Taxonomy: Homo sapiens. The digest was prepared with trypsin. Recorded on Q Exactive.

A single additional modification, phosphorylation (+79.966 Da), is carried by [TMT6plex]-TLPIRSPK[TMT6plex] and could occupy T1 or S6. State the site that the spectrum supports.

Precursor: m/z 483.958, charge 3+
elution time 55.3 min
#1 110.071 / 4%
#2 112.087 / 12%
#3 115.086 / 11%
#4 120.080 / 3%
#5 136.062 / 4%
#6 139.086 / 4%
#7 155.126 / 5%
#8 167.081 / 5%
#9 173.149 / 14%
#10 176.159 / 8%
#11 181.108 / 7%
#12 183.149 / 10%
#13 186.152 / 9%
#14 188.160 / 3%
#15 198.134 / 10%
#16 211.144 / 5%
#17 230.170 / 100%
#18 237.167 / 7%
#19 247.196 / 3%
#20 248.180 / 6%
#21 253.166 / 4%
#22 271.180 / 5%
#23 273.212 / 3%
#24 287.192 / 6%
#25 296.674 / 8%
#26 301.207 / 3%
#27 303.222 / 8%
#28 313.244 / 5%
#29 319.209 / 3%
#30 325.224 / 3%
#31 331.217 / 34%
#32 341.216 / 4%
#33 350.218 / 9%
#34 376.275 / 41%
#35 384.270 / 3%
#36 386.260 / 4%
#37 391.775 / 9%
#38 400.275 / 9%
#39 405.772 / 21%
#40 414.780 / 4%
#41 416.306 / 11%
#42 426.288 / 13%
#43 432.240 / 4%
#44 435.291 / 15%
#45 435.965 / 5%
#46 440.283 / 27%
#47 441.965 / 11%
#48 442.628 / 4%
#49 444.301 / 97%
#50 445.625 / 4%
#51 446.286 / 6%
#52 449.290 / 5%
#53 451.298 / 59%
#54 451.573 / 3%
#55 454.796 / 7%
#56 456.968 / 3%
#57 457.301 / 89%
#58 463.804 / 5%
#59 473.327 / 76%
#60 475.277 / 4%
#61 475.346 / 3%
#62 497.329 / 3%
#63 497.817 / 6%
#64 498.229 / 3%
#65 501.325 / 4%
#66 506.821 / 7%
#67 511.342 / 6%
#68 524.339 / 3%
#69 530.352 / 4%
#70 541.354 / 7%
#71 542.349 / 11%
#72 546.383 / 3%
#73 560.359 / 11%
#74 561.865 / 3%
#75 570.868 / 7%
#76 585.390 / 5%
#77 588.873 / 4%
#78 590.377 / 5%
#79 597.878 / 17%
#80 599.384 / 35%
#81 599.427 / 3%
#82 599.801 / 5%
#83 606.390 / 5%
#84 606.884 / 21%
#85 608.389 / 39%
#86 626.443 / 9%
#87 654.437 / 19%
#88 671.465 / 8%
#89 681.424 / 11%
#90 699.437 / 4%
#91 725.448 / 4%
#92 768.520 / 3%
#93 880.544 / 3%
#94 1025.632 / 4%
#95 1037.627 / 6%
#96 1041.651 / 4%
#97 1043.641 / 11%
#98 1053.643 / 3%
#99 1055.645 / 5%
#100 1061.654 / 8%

Position of the modification: S6. Written out: [TMT6plex]-TLPIRS[Phospho]PK[TMT6plex]. Localization to S6 is in line with b1 at 331.217, b5^2+ at 405.772 and b2 at 444.301; localization to T1 is not.

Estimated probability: 99%
Interpreted peaks: 230.170 is tag ion, 444.301 is b2, 473.327 is y2, 451.298 is precursor-H3PO4^3+, 376.275 is y1, 331.217 is b1, 440.283 is b6-H3PO4^2+, 405.772 is b5^2+, 654.437 is b4, 426.288 is b2-H2O, 112.087 is imm R-NH3, 542.349 is y3-H3PO4, 416.306 is a2, 626.443 is a4, 303.222 is a1, 541.354 is b3, 237.167 is y2^2+, 454.796 is y6-H3PO4^2+, 511.342 is y7-H3PO4^2+